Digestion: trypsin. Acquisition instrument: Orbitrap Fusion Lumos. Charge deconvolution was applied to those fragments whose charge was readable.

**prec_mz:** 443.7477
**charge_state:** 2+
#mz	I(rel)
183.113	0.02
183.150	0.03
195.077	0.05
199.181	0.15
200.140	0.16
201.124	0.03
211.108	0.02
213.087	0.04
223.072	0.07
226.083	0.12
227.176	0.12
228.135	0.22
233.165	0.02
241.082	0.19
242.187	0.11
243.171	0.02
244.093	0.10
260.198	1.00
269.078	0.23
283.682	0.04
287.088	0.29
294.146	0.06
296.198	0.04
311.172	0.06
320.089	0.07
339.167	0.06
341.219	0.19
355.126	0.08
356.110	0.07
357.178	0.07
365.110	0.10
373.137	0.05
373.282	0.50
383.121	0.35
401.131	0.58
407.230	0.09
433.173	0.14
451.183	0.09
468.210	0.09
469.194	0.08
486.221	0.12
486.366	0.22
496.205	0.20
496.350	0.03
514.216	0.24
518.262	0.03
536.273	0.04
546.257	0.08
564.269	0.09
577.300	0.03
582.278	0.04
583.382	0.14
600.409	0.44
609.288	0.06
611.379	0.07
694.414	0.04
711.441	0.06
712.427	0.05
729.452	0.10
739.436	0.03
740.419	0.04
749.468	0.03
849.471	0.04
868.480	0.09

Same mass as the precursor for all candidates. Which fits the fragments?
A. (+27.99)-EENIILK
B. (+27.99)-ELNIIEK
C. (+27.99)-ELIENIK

It's A: (+27.99)-EENIILK.

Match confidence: fairly confident
Peaks accounted for: y2+ = 260.198, b3+ = 401.131, y3+ = 373.282, y5+ = 600.409, b3-H2O+ = 383.121, b2+ = 287.088, b4+ = 514.216, b2-H2O+ = 269.078, y4+ = 486.366, int NI = 228.135, b4-H2O+ = 496.205, int NII = 341.219, int NI-CO = 200.140, int II-CO = 199.181, y5-NH3+ = 583.382, int II = 227.176, a4+ = 486.221, int EN-H2O = 226.083, y2-H2O+ = 242.187, y6+ = 729.452, int EN = 244.093, int ENI = 357.178, b5-H2O+ = 609.288, int ENI-H2O = 339.167, y6-H2O+ = 711.441, a3+ = 373.137, y6-NH3+ = 712.427, y2-NH3+ = 243.171